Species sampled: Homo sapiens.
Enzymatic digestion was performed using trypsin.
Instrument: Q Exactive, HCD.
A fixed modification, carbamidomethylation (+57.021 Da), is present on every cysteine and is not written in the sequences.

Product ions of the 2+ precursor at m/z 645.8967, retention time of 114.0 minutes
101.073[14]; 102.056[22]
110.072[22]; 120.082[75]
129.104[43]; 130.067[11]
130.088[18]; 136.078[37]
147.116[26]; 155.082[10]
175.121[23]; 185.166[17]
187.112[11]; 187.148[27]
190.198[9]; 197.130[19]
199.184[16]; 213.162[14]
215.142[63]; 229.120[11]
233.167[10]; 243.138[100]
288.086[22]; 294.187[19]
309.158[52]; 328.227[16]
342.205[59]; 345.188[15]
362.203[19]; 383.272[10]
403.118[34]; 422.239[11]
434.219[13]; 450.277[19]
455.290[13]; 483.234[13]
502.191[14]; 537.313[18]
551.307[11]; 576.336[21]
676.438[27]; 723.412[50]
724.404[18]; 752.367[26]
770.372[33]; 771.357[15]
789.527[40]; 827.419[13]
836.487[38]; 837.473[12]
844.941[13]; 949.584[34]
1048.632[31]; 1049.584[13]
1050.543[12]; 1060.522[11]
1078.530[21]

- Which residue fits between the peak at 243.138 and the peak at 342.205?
  The gap amounts to 99.067; the matching residue is valine (V) at residue mass 99.068.

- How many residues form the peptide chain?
  Length: 11 residues.

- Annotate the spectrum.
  {"147.116": "y1", "362.203": "y3", "576.336": "y5", "723.412": "y6", "836.487": "y7", "949.584": "y8", "1048.632": "y9", "243.138": "b2", "342.205": "b3", "455.290": "b4", "129.104": "y1-18", "130.088": "y1-17", "215.142": "a2", "101.073": "immonium Q", "102.056": "immonium E", "120.082": "immonium F"}

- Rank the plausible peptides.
  LEVLLFTIQSK [99%]

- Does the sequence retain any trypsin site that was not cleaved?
  No missed sites.